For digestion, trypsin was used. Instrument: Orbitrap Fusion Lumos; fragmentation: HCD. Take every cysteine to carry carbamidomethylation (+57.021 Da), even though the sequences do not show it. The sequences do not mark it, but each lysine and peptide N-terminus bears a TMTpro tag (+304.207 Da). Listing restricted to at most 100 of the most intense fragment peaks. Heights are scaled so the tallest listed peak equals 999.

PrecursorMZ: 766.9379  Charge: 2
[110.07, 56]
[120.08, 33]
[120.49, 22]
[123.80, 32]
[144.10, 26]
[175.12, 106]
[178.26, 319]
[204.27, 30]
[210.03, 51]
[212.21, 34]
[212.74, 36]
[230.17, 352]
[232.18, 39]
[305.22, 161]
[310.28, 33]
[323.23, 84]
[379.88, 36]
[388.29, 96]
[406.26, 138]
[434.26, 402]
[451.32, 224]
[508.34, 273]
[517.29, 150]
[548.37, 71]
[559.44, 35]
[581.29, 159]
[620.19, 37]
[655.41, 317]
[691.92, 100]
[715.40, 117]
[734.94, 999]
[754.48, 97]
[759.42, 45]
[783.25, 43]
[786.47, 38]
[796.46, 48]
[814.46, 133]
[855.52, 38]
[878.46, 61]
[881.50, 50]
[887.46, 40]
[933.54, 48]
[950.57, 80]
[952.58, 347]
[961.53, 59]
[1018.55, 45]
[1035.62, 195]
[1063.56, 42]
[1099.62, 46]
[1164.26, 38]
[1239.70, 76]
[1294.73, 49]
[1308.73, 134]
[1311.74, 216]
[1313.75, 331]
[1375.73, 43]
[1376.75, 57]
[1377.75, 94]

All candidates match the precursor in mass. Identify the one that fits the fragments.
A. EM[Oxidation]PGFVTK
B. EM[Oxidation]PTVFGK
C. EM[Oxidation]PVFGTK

Best fit: B

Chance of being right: 99%
What each peak is:
- parent-64^2, 734.94
- b1, 434.26
- y6, 952.58
- y3, 655.41
- y2, 508.34
- y1, 451.32
- y7-64, 1035.62
- cleaved tag, 305.22
- b2, 581.29
- b2-64, 517.29
- a1, 406.26
- b5-64, 814.46
- b4-64, 715.40
- y4, 754.48
- b5, 878.46
- b6-64, 961.53
- y7, 1099.62
- b7-64, 1018.55
- y5, 855.52
- Imm-F, 120.08